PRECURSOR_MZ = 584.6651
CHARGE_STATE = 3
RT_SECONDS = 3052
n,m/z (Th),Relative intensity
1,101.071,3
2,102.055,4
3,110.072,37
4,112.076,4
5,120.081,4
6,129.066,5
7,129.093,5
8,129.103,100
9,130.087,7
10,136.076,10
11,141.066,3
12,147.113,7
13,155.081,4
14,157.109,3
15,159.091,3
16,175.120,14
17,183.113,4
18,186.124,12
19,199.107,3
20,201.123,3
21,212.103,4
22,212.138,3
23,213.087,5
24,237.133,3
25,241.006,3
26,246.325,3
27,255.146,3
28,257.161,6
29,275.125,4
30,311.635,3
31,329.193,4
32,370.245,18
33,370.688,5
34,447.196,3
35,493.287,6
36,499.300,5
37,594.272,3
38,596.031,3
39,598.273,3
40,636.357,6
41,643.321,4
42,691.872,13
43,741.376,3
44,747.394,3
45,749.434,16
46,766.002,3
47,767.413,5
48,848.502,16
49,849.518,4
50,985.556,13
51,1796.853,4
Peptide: AGKLPYHHVIHAVGPR (confident, 99%)
Mods: none
Molecular formula: C81H126N26O18
Monoisotopic mass: 1750.9743 Da
Error: -0.5 ppm
Explained intensity: 52%
Measured neutral mass: 1750.973 Da
Stretches of unproven order: A1-G2, P5-H7, A12-V13, G14-P15
Matched peaks: 101.071 [a2], 110.072 [imm H], 120.081 [b3-H2O 2+], 129.066 [b2], 136.076 [imm Y], 155.081 [internal GP], 157.109 [y1-H2O], 175.120 [y1], 186.124 [internal GK], 237.133 [internal HV], 255.146 [y2-NH3], 257.161 [b3], 275.125 [internal HH], 329.193 [y3], 370.245 [b4], 493.287 [y9 2+], 499.300 [y5], 636.357 [y6], 691.872 [y12 2+], 747.394 [internal PYHHVI], 749.434 [y7], 767.413 [b7], 848.502 [y8], 985.556 [y9]

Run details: The biological source of the sample is Homo sapiens. Sample details: material: peripheral blood mononuclear cells; treatment: untreated control; extract: nuclear proteins; method: Q Exactive LC-MS/MS. Cleavage enzyme: trypsin. Fragmented by HCD.